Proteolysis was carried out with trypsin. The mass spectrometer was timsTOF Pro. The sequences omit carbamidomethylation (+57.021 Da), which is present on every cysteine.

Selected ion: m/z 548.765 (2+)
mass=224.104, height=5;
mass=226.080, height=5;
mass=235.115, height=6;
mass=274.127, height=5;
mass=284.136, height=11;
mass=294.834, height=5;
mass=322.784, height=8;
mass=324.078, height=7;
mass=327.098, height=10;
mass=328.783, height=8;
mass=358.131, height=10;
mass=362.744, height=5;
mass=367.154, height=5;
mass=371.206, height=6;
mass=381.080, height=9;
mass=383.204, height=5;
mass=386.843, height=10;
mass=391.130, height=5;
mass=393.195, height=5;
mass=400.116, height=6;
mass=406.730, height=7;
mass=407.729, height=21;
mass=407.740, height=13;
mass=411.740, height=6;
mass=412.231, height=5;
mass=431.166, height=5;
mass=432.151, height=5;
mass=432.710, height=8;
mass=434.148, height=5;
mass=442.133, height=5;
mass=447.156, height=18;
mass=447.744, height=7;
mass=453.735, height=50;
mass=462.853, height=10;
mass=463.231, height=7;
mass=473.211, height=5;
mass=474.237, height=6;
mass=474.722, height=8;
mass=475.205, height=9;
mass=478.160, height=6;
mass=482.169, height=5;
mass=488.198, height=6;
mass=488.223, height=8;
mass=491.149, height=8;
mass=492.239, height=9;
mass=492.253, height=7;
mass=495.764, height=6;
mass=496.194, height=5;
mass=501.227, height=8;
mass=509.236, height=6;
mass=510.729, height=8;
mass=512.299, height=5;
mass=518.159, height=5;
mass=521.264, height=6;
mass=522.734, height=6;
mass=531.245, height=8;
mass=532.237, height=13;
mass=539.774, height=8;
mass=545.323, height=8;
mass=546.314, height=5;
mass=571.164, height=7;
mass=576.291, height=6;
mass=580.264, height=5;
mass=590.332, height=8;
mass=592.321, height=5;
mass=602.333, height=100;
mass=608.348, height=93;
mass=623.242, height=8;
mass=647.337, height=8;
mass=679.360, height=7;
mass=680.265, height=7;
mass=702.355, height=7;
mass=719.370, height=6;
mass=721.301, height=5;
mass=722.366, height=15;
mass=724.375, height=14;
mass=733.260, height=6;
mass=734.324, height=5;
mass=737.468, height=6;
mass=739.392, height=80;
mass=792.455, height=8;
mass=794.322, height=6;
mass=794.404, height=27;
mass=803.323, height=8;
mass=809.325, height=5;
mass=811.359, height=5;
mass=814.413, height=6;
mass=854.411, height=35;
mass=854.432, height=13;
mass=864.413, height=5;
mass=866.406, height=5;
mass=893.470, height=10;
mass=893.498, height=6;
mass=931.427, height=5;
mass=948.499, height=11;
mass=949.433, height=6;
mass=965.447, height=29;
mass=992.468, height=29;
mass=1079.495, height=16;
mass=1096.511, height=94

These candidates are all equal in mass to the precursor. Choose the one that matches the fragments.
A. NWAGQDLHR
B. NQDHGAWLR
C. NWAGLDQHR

B
The b and y ion matches total 0 for A, 5 for B and 0 for C.

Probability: 0.99
Identified fragments: b2-NH3+ at 226.080, b3+ at 358.131, internal-AWL at 371.206, b4-NH3+ at 478.160, y5+ at 602.333, b6+ at 623.242, y6-NH3+ at 722.366, y6+ at 739.392, b7+ at 809.325, y7+ at 854.411, y8-NH3+ at 965.447, p+ at 1096.511
Looks chimeric with: DSVADPHNLK/2 at m/z 548.27, with y5+ at 608.348, y7+ at 794.404, y8+ at 893.470, b9+ at 949.433